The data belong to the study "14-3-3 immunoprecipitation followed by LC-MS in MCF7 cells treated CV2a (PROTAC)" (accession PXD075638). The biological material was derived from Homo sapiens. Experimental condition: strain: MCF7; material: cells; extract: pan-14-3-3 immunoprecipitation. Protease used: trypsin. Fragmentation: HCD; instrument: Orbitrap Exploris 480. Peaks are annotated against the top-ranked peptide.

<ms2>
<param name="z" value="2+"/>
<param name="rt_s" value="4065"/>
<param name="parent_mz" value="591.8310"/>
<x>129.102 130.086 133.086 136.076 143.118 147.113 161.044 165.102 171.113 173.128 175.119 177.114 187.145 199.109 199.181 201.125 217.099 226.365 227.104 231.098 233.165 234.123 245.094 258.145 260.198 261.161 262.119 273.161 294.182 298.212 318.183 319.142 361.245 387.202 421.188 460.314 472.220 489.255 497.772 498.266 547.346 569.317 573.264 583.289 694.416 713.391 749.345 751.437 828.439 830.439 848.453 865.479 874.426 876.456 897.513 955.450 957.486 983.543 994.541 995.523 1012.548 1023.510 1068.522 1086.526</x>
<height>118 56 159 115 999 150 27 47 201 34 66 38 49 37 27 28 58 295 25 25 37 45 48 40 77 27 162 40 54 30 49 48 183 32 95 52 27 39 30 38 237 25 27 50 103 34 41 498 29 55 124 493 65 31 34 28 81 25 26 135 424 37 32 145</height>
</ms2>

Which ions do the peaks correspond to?
129.102 -> y1-H2O, 130.086 -> y1-NH3, 143.118 -> a2, 147.113 -> y1, 171.113 -> b2, 173.128 -> int VT-CO, 201.125 -> int VT, 233.165 -> int IF-CO, 234.123 -> int FN-CO, 260.198 -> y2, 261.161 -> int IF, 262.119 -> int FN, 318.183 -> b3, 319.142 -> int FNG, 361.245 -> y3, 460.314 -> y4, 472.220 -> b5-NH3, 497.772 -> y9-H2O++, 498.266 -> y9-NH3++, 547.346 -> y5, 694.416 -> y6, 751.437 -> y7, 848.453 -> y8-NH3, 865.479 -> y8, 994.541 -> y9-H2O, 995.523 -> y9-NH3, 1012.548 -> y9

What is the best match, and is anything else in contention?
#1 GIFNGFSVTLK	0.99

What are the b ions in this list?
b2 and b3.

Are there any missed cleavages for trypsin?
Missed cleavages: none.

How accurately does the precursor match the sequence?
The expected m/z is 591.8295, making the error +2.5 ppm.

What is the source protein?
Solute carrier family 25 member 3 (SLC25A3, Q00325), residues 102 to 112.